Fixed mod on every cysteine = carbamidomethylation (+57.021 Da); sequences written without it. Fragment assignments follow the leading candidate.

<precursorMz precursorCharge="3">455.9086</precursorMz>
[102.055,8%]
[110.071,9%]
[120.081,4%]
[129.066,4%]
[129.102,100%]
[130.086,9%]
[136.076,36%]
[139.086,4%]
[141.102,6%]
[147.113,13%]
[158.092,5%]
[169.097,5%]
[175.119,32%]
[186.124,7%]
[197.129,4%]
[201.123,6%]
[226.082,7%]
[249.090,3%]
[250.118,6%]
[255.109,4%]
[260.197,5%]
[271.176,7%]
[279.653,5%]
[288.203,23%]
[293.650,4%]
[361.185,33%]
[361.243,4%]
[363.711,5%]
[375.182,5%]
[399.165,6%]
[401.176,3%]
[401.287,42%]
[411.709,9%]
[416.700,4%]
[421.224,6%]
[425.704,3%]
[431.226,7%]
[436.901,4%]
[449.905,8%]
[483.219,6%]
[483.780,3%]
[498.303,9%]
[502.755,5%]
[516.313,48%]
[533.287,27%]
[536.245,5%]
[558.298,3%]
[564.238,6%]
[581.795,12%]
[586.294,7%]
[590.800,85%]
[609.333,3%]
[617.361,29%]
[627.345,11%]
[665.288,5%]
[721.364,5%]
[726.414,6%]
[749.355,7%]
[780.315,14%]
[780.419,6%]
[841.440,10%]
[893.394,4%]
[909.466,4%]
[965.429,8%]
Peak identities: 175.12 [y1+], 288.20 [y2+], 401.29 [y3+], 516.31 [y4+], 617.36 [y5+], 780.42 [y6+], 909.47 [y7+], 533.29 [y8++], 590.80 [y9++], 436.90 [y10+++], 186.12 [b2+], 586.29 [b5+], 293.65 [b5++], 749.36 [b6+], 375.18 [b6++], 425.70 [b7++], 965.43 [b8+], 483.22 [b8++], 158.09 [y1-NH3+], 271.18 [y2-NH3+], 498.30 [y4-H2O+], 581.80 [y9-H2O++], 169.10 [b2-NH3+], 416.70 [b7-H2O++], 558.30 [a5+], 721.36 [a6+], 449.91 [parent-H2O+++], 401.18 [DRE internal], 564.24 [DREY internal], 102.06 [E immonium], 136.08 [Y immonium]
Sequences that fit:
1. GKDREYTDIIR, 0.99
Modifications: none
Calculated monoisotopic mass: 1364.7048 Da
Matched intensity: 58%
From protein: Ubiquitin-conjugating enzyme E2 R1 (CDC34, P49427)
Organism: Homo sapiens
Stretches of unproven order: none
Probably mixed in: M[Oxidation]TNYDVEHTIK (3+), giving 147.11 [y1+], 249.09 [b2+], 260.20 [y2+], 361.24 [y3+], 627.35 [y5+], 726.41 [y6+], 841.44 [y7+]

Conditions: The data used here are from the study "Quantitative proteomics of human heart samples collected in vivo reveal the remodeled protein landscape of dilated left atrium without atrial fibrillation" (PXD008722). The sample material stems from Homo sapiens. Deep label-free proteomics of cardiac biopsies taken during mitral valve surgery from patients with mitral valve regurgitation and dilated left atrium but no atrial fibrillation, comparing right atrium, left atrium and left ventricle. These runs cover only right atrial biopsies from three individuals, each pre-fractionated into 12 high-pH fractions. Conditions of this sample: material: right atrium biopsy; clinical group: mitral valve regurgitation; fraction: 11. Proteins were cut into peptides with trypsin. Which instrument and fragmentation? Q Exactive and HCD.